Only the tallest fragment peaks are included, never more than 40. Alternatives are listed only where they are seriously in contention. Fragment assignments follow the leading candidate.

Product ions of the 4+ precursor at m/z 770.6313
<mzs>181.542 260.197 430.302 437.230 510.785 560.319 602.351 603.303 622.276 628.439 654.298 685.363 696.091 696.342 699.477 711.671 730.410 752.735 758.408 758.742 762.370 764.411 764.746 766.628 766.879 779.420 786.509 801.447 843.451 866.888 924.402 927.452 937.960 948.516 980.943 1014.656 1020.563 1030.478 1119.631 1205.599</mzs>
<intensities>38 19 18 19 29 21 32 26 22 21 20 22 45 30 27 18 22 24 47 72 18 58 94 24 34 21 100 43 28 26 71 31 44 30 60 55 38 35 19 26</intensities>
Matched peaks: 260.197 [y2]; 430.302 [y4]; 437.230 [b3]; 510.785 [b8^2]; 560.319 [b9^2]; 602.351 [y6]; 603.303 [y11^2]; 730.410 [y7]; 779.420 [b6]; 801.447 [y8]; 866.888 [y15^2]; 924.402 [y16^2]; 927.452 [y24^3]; 937.960 [b15^2]; 948.516 [y9]; 980.943 [y17^2]; 1020.563 [b8]; 1030.478 [y18^2]; 1119.631 [b9]; 1205.599 [y11]
Best candidate: LWHQLTLQVLDFVQDPC(cam)FAQGDGLIK with a calcium ion in place of two protons (+37.947 Da); the site is not settled
Chance of being right: 90%
Protein match: 26S proteasome non-ATPase regulatory subunit 13 (PSMD13, Q9UNM6) | Location: 33-58 | Protein's organism: Homo sapiens | Neutral mass: 3078.496 Da

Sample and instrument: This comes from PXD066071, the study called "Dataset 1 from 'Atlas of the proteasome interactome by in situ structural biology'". The origin of the sample is Homo sapiens. Cells crosslinked with SDA and UV, streptavidin pull-down, TEV elution, digestion; peptides fractionated by size exclusion (Superdex 30) then SCX; Orbitrap Eclipse, BoxCar acquisition, optional FAIMS. Sample details: treatment: in situ SDA crosslinking with UV; fraction: SEC fraction 5. The proteins had been digested by trypsin. Spectra were acquired on Orbitrap Eclipse.